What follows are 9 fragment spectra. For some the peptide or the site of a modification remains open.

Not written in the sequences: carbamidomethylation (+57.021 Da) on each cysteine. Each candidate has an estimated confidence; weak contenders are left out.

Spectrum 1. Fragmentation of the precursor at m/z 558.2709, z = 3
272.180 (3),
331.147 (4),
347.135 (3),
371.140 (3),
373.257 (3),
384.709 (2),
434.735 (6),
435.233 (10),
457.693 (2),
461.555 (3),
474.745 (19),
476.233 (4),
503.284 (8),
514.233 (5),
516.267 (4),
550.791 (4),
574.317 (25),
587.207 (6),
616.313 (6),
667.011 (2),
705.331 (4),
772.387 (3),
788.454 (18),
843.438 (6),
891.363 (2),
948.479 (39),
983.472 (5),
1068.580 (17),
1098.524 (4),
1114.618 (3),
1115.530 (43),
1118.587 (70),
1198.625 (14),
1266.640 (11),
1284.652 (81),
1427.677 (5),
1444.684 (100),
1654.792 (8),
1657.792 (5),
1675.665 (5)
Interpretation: EVCSEK[Lactyl]TGHAEVVR
Reliability: toss-up, 40%
Close rivals: nothing close
Assignments: 371.140 is b3-H2O, 373.257 is y3, 434.735 is y8++, 587.207 is b5-H2O, 772.387 is y13++, 1068.580 is y9, 1266.640 is y11-H2O, 1284.652 is y11, 1444.684 is y12

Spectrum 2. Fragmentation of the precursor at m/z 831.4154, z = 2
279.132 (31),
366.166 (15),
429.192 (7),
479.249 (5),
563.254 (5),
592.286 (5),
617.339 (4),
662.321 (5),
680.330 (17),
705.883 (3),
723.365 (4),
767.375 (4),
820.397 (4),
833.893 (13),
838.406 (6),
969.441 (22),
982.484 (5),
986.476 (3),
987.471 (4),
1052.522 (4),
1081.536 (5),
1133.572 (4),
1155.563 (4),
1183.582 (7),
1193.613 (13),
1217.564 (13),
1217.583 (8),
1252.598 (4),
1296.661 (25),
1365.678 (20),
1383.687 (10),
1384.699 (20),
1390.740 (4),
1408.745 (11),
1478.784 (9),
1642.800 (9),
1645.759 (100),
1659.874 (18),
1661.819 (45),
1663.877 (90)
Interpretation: EHINSVSAMK[hydroxyisobutyryl]LSPY
Reliability: very likely, 90%
Close rivals: nothing close
Precursor error: +1.9 ppm
Assignments: 279.132 is y2, 366.166 is y3, 479.249 is y4, 563.254 is b5-H2O, 592.286 is b10++, 662.321 is b6-H2O, 680.330 is b6, 767.375 is b7, 820.397 is b8-H2O, 838.406 is b8, 969.441 is b9, 982.484 is y8, 1183.582 is b10, 1296.661 is b11, 1365.678 is b12-H2O, 1383.687 is b12, 1661.819 is precursor

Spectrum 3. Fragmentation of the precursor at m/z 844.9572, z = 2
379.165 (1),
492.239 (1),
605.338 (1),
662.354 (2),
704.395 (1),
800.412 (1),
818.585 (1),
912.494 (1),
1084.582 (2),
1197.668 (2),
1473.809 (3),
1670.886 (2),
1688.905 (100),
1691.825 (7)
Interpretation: SQYLLTAIHK[hydroxyisobutyryl]WDK
Reliability: long shot, 35%
Close rivals: nothing close
Assignments: 379.165 is b3, 492.239 is b4, 605.338 is b5, 662.354 is y4, 912.494 is y6, 1084.582 is y8, 1197.668 is y9, 1473.809 is y11, 1688.905 is precursor

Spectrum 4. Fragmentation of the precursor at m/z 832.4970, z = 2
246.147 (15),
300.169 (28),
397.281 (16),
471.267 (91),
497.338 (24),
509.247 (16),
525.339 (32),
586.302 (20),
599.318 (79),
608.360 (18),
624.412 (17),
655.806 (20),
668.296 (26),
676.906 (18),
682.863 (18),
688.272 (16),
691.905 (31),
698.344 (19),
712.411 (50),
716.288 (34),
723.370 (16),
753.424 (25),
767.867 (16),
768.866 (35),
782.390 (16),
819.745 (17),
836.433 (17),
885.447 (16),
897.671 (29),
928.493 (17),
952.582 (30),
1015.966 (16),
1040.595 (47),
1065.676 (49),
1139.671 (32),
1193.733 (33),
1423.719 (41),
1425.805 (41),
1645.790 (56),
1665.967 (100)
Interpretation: AIVQLVNK[hydroxyisobutyryl]LQPQAR
Reliability: toss-up, 40%
Close rivals: nothing close
Assignments: 471.267 is y4, 525.339 is b5, 599.318 is y5, 624.412 is b6, 712.411 is y6, 952.582 is b8, 1040.595 is y8, 1065.676 is b9, 1139.671 is y9, 1193.733 is b10

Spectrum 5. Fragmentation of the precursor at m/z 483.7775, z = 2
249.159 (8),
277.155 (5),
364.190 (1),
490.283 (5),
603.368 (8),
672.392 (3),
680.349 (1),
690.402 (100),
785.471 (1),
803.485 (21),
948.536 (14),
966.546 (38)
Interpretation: YLSLK[hydroxyisobutyryl]EK
Reliability: very likely, 85%
Close rivals: nothing close
Precursor error: -3.0 ppm
Assignments: 249.159 is a2, 277.155 is b2, 364.190 is b3, 490.283 is y3, 603.368 is y4, 672.392 is y5-H2O, 690.402 is y5, 785.471 is y6-H2O, 803.485 is y6, 966.546 is precursor

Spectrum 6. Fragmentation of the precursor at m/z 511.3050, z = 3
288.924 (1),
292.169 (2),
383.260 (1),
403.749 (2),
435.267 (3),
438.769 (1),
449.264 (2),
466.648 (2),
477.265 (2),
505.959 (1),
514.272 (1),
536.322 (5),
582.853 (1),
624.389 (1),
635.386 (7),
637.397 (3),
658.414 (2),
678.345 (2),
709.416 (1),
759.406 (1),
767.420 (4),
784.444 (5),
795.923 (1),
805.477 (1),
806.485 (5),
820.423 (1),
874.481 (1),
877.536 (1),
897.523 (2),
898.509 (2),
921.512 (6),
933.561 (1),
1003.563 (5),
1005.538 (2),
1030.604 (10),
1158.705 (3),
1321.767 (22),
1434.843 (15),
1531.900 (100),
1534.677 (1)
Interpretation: PIYKPGQIVK[hydroxyisobutyryl]FR
Reliability: very likely, 90%
Close rivals: nothing close
Precursor error: +0.6 ppm
Assignments: 438.769 is y6++, 449.264 is b8++, 536.322 is y3, 635.386 is y4, 709.416 is y11-NH3++, 767.420 is b7-NH3, 784.444 is b7, 897.523 is b8, 933.561 is y7, 1030.604 is y8, 1158.705 is y9, 1321.767 is y10, 1434.843 is y11, 1531.900 is precursor

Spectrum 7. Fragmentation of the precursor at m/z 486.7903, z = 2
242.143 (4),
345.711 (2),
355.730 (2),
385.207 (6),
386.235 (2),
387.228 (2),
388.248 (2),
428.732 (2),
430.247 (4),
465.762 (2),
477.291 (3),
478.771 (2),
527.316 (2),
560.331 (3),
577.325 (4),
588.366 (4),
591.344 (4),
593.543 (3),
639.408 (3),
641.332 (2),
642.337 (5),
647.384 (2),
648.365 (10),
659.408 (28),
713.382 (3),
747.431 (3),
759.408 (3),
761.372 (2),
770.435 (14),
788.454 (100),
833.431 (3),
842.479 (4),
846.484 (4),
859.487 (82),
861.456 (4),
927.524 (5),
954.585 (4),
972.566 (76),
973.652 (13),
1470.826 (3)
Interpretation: IAEANK[hydroxyisobutyryl]LK
Reliability: likely, 80%
Close rivals: IAEANKLK[hydroxyisobutyryl] - long shot, 5%
Positional isomers that this scan does not fully resolve.
Assignments, taking the likeliest candidate: 385.207 is b4, 430.247 is y7++, 588.366 is y4, 659.408 is y5, 713.382 is b6, 770.435 is y6-H2O, 788.454 is y6, 859.487 is y7, 972.566 is precursor

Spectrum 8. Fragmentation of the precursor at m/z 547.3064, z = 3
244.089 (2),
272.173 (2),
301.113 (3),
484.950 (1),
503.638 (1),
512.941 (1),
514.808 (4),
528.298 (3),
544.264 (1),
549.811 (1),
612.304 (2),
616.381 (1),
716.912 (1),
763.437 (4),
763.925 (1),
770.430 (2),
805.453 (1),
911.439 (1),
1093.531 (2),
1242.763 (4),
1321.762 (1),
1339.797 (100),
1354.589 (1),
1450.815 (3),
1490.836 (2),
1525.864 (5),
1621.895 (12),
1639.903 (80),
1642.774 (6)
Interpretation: GGGEPK[hydroxyisobutyryl]GELLEAIKR
Reliability: toss-up, 40%
Close rivals: nothing close
Assignments: 301.113 is b4, 514.808 is y9++, 528.298 is y14+++, 612.304 is b6, 616.381 is y5, 763.437 is y13++, 911.439 is b9, 1242.763 is y10, 1321.762 is y11-H2O, 1339.797 is y11, 1450.815 is y12-H2O, 1525.864 is y13, 1639.903 is precursor

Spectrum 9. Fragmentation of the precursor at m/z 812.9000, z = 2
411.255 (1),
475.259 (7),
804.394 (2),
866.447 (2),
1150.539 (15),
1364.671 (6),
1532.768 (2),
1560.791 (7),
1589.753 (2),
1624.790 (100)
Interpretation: M[Oxidation]IK[hydroxyisobutyryl]PFFHSLCDK
Reliability: toss-up, 40%
Close rivals: nothing close
Assignments: 475.259 is b3, 804.394 is precursor-NH3++, 866.447 is b6, 1150.539 is y9, 1364.671 is y10, 1624.790 is precursor

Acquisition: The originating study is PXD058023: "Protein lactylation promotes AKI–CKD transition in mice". Sample source (organism): Mus musculus. Enzymatic digestion was performed using trypsin. Acquisition instrument: timsTOF Pro. Note that fragments of known charge are reported as if singly charged.